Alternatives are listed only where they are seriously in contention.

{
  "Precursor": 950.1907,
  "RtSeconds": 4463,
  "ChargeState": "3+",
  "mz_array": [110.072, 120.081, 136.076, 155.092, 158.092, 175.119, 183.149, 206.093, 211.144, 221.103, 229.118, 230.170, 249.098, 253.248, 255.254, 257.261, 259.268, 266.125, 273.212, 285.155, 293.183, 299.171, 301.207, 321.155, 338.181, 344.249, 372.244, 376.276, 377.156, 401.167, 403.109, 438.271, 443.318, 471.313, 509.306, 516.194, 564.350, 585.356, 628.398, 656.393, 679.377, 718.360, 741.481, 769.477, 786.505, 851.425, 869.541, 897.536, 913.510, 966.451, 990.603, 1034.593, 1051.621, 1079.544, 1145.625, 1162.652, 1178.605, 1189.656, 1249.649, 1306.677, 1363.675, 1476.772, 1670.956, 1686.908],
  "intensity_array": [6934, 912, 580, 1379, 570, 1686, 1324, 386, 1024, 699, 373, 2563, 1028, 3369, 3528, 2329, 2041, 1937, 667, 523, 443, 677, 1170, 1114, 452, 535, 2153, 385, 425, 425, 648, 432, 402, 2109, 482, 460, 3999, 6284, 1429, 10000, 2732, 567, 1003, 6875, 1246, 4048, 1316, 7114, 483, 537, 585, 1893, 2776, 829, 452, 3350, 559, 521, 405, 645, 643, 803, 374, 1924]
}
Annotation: 175.119 -> y_1; 338.181 -> y_2; 564.350 -> y_4; 679.377 -> y_5; 851.425 -> y_7; 966.451 -> y_8; 1079.544 -> y_9; 1178.605 -> y_10; 1249.649 -> y_11; 1363.675 -> y_12; 1476.772 -> y_13; 1686.908 -> y_15; 301.207 -> b_1; 372.244 -> b_2; 471.313 -> b_3; 585.356 -> b_4; 656.393 -> b_5; 769.477 -> b_6; 897.536 -> b_7; 1034.593 -> b_8; 1162.652 -> b_9; 1670.956 -> b_14; 158.092 -> y_1-17; 321.155 -> y_2-17; 1145.625 -> b_9-17; 273.212 -> a_1; 344.249 -> a_2; 443.318 -> a_3; 628.398 -> a_5; 741.481 -> a_6; 869.541 -> a_7; 183.149 -> PI-28 internal; 211.144 -> PI internal; 229.118 -> ID internal; 266.125 -> QH internal; 285.155 -> AVN internal; 299.171 -> NAL internal; 401.167 -> IDGD internal; 403.109 -> DGDD internal; 438.271 -> PIIN internal; 509.306 -> PIINA internal; 110.072 -> Imm-H; 136.076 -> Imm-Y; 230.170 -> whole tag
Top hit: [TMT6plex]-AAVNALQHQPIINAVIDGDDIIYR
How sure: almost certain
Elemental formula: C124[13C]4H207N34[15N]O38
Theoretical neutral mass: 2847.5446 Da
Precursor error: +2.0 ppm
Share of listed intensity explained: 78%
Source protein: dihydrolipoyllysine-residue succinyltransferase (KIW84_020321, A0A9D4Y522)
Taxon: Pisum sativum

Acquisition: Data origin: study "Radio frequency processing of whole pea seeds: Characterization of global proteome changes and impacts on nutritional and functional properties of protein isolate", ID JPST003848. Organism: Lathyrus oleraceus subsp. oleraceus. Conditions of this sample: material: seed protein isolate. Protease used: trypsin. What were the spectra measured on? Q Exactive.